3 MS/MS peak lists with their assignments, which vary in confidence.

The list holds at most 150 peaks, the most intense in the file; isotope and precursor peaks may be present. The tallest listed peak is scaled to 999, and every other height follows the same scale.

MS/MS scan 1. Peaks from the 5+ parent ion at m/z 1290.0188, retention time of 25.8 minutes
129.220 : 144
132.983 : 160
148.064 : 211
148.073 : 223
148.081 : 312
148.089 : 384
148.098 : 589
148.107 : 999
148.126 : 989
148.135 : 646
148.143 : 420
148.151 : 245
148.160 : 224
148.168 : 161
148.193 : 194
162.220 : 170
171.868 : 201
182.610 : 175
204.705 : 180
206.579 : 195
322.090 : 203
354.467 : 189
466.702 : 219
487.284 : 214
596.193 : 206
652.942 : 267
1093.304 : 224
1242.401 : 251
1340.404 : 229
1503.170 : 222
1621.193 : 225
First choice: no reliable match

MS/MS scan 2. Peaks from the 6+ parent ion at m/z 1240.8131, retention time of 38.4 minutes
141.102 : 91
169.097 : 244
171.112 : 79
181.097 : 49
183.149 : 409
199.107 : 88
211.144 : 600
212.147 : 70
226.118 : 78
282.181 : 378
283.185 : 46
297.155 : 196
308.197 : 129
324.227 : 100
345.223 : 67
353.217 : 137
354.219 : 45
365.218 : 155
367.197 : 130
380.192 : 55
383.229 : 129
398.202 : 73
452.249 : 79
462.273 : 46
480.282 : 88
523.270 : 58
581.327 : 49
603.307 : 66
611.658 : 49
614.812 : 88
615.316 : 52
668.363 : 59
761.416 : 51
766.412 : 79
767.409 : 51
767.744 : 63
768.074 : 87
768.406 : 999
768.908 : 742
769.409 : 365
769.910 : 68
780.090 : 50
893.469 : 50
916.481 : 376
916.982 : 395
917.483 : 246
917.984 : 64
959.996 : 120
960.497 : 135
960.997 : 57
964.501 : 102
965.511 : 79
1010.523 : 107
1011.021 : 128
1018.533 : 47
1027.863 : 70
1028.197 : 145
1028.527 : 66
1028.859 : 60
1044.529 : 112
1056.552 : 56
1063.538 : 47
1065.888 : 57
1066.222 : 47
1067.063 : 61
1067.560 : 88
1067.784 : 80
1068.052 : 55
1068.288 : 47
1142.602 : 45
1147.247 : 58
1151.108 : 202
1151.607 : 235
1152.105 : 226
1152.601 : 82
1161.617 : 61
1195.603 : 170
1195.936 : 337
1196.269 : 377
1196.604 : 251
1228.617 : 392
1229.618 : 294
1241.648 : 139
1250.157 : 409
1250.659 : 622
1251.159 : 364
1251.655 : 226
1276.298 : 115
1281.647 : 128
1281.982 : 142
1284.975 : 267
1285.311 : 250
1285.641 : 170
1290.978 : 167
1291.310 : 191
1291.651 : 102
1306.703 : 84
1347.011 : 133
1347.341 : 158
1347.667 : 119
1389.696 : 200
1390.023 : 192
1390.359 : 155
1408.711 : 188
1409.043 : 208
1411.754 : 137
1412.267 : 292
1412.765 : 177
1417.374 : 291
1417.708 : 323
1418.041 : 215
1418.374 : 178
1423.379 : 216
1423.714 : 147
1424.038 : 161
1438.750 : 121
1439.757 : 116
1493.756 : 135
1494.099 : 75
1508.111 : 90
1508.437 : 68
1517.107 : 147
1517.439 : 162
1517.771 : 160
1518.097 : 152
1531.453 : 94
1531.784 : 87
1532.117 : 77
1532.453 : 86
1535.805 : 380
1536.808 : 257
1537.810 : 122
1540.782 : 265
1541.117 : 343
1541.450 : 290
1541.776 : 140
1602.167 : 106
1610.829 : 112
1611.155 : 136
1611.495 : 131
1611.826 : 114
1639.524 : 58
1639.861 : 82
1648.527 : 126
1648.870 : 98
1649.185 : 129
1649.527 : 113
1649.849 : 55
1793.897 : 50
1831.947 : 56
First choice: no reliable match

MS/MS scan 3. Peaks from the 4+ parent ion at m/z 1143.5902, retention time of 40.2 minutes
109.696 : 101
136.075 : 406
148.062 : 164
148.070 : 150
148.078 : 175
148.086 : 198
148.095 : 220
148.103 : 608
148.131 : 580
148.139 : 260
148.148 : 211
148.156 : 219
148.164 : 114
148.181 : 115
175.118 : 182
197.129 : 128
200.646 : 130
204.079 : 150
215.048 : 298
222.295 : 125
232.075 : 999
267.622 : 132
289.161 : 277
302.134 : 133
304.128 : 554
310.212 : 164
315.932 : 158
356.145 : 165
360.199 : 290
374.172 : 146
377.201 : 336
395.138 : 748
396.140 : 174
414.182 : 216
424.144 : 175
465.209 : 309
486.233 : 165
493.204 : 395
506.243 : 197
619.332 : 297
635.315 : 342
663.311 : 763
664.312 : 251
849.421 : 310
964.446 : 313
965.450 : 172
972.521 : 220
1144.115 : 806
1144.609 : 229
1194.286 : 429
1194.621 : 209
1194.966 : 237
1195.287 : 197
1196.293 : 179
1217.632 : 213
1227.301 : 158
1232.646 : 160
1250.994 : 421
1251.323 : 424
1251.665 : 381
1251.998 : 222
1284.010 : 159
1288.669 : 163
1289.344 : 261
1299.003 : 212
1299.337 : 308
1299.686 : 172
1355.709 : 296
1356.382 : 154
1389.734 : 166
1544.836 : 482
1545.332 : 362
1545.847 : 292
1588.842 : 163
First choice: no confident match

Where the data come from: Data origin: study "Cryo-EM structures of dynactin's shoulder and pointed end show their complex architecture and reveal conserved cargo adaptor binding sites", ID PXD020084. Material from Homo sapiens was analysed. Structural study of the dynactin complex combining cryo-EM with crosslinking mass spectrometry to build models of the shoulder and pointed end. Purified dynactin was crosslinked with BS3, digested, and crosslinked peptides were enriched by strong cation exchange and size exclusion chromatography fractionation before LC-MS/MS; crosslinks support subunit assignment. Sample conditions: run type: fraction series; material: purified dynactin complex from brain; treatment: BS3 crosslinking; dose: 1.5 mM BS3; time: 2 hours crosslinking at 4 °C; extract: peptide size exclusion crosslink enrichment; fraction: SEC fraction 7. Proteins were cut into peptides with trypsin. Instrument for these spectra: Orbitrap Fusion Lumos.